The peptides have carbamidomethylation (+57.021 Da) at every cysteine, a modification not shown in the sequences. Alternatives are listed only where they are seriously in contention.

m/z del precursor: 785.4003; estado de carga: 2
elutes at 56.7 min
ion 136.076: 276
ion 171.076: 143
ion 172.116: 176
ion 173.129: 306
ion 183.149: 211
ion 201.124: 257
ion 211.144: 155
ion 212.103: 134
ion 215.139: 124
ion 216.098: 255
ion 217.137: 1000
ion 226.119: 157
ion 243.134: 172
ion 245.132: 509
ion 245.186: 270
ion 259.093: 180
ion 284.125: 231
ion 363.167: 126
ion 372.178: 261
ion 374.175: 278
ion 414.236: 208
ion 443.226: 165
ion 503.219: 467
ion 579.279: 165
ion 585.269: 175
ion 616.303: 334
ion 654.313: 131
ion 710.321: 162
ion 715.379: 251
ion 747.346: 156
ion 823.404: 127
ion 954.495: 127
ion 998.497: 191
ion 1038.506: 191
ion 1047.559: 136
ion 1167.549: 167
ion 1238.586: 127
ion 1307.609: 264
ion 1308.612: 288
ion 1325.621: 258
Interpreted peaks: 245.186 (y2), 954.495 (y8), 245.132 (b2), 374.175 (b3), 503.219 (b4), 616.303 (b5), 747.346 (b6), 1038.506 (b8), 1167.549 (b9), 1238.586 (b10), 1325.621 (b11), 1307.609 (b11-H2O), 654.313 (b11-H2O 2+), 217.137 (a2), 173.129 (internal SI-CO), 201.124 (internal SI), 215.139 (internal LE-CO), 243.134 (internal LE), 259.093 (internal EE), 372.178 (internal LEE), 136.076 (imm(Y)), 1308.612 (b11-H2O M+1)
Match: MLEEIMKYEASIL
How sure: 99%
Other possibilities: n/a
Molecular formula: C70H116N14O22S2
Precursor error: +1.9 ppm
Explained intensity: 66%
Bond coverage: 9 of 12
From protein: Fibrinogen gamma chain (FGG, P02679)
Position in protein: 115-127

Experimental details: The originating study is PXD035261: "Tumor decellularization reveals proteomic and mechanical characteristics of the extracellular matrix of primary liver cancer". The sample analysed here came from Homo sapiens. The peptides result from digestion with trypsin. Which instrument and fragmentation? Orbitrap Fusion Lumos and HCD.